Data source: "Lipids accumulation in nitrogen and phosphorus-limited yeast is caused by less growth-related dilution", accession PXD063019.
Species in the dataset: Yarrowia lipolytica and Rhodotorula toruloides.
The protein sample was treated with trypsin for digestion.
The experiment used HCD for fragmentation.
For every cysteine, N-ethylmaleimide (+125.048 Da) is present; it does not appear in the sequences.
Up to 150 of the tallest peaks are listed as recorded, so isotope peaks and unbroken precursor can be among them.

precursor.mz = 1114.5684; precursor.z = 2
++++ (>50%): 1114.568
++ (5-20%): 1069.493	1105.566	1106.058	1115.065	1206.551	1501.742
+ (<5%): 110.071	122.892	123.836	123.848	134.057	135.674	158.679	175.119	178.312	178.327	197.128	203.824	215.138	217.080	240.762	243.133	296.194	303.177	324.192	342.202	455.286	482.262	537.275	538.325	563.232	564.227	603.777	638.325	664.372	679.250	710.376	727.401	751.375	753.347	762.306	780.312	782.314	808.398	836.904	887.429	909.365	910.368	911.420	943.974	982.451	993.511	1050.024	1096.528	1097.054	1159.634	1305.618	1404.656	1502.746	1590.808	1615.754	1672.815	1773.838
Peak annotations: Imm-H 110.071; y1 175.119; int(PV) 197.128; a2 215.138; int(TD) 217.080; b2 243.133; int(PVV) 296.194; y2 303.177; b3-H2O 324.192; b3 342.202; b4 455.286; y4 537.275; b5-H2O 538.325; y11^2+ 603.777; y5 638.325; b7-NH3 710.376; b7 727.401; y14^2+ 751.375; y6 753.347; y15^2+ 808.398; y16^2+ 836.904; y17^2+ 887.429; y8 911.420; y18^2+ 943.974; y9 982.451; y19^2+ 993.511; y10 1069.493; parent-H2O^2+ 1105.566; parent-H2O^2+ 13C 1106.058; parent^2+ 1114.568; parent^2+ 13C 1115.065; b11 1159.634; y11 1206.551; y12 1305.618; y14 1501.742; y14 13C 1502.746; b16 1590.808; y16 1672.815; y17 1773.838
Best hit: ELVLTGNPVVHSAGTDTAYQR
ID confidence: high, 99%
Modifications: none; Molecular formula: C96H154N28O33; Theoretical neutral mass: 2227.1233 Da; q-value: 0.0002; Precursor neutral mass: 2227.122 Da